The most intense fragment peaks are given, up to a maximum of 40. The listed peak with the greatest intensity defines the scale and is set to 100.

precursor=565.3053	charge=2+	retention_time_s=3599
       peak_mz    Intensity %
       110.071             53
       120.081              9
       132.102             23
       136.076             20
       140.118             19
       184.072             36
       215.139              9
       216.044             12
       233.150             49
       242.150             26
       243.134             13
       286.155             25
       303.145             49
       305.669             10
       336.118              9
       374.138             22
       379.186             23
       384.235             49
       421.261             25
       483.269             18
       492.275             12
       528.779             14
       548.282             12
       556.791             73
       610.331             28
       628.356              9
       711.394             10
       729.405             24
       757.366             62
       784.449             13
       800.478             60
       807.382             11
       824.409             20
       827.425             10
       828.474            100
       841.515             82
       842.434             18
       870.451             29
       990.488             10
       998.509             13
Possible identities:
#1 RLNPEM[Oxidation]LQI, probability 99%
PTMs: oxidation on M6 | Formula: C48H84N14O15S | Mass error: -0.1 ppm | Intensity explained: 33% | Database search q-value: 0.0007 | Source protein: Transformation/transcription domain-associated protein (TRRAP, Q9Y4A5) | Location: 3690-3698 | Observed mass: 1128.596 Da
Ion assignments:
556.791,precursor-NH3++
757.366,b6
384.235,b3
870.451,b7
610.331,b5
242.150,y2-H2O
132.102,y1
379.186,b6++
374.138,internal PEM[Oxidation]
243.134,y2-NH3
998.509,b8
305.669,b5++

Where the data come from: Sample organism: Homo sapiens. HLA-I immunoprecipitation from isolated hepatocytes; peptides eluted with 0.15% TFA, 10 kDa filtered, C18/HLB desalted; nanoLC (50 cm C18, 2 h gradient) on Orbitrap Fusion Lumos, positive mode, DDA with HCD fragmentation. Sample details: extract: HLA-I bound peptides (immunoprecipitation). Take into account that no protease digestion was applied to these peptides. Note that the data were acquired on Orbitrap Fusion Lumos with HCD fragmentation.